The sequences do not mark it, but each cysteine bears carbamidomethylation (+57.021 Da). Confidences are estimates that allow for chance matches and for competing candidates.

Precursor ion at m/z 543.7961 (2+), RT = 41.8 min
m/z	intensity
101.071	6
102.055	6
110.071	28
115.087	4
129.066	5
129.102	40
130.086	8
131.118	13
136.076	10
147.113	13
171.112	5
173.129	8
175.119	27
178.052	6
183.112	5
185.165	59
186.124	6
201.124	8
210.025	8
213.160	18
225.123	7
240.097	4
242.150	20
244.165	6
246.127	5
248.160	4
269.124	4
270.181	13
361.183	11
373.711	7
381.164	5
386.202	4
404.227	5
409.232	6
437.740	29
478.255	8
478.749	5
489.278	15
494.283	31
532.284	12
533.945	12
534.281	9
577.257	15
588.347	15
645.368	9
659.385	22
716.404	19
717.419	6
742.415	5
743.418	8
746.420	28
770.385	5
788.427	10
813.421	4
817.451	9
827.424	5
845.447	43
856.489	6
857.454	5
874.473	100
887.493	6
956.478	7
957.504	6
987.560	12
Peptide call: LQEALQQTR
Probability: 0.99
Other contenders: none
PTMs: none
Chemical formula: C45H79N15O16
Share of listed intensity explained: 20%
Bonds covered: 6 of 8
Source protein: IF rod domain-containing protein (DPMN_107716, A0A9D4QLA8)
Position in protein: 258-266
Peak identities: {"immonium Q": 101.071, "immonium E": 102.055, "y1": 175.119, "b2-NH3": 225.123, "b2": 242.150, "y3": 404.227, "y8-H2O^2": 478.255, "y4": 532.284, "y5": 645.368, "y6": 716.404, "y7": 845.447, "y8-NH3": 956.478}

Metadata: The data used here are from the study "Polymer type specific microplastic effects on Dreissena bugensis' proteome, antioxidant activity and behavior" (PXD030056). Organism(s): Dreissena rostriformis bugensis. Experimental condition: material: digestive gland. Proteins were digested with trypsin. Acquisition was done on Q Exactive HF-X.